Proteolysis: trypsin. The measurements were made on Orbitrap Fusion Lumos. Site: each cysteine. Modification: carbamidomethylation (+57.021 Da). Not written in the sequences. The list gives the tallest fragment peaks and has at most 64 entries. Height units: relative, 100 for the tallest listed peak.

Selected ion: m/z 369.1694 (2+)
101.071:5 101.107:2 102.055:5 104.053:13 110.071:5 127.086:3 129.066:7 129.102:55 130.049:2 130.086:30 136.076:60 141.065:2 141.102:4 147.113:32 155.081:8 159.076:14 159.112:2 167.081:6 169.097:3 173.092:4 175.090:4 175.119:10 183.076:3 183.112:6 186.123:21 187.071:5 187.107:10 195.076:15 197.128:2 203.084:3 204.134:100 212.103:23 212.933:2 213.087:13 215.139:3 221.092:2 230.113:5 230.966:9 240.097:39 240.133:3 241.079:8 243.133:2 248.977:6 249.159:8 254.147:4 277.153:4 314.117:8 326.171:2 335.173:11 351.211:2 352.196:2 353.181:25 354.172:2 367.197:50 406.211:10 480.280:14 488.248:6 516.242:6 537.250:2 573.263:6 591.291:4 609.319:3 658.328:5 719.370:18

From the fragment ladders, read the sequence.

The precursor's neutral mass is 736.324 Da, given m/z 369.1694 and charge 2+.

Reading from the C-terminal end, the y series starts at water plus a proton (19.018):
y1 147.113: +128.095 = K
y2 204.134: +57.021 = G
y3 335.173: +131.039 = M
y4 406.211: +71.038 = A
y5 537.250: +131.039 = M
Gap between the last y ion and the whole peptide (MH+): 200.08 = a gap that fits A + E (order open)

Reading, N- to C-terminus: [200.08 Da]MAMGK (unresolved stretches are given as masses).

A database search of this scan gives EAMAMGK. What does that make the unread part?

EA accounts for the 200.08 gap (calc. 200.080).
Calculated mass 736.325 Da; observed 736.324 Da.

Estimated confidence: 98%
Matched peaks: 147.11 y1 +K, 204.13 y2 +G, 335.17 y3 +M, 406.21 y4 +A, 537.25 y5 +M, 129.10 y1-H2O, 130.09 y1-NH3, 186.12 y2-H2O, 187.11 y2-NH3, 183.08 b2-H2O, 314.12 b3-H2O, 102.06 a1, 173.09 a2, 101.11 Imm-K, 104.05 Imm-M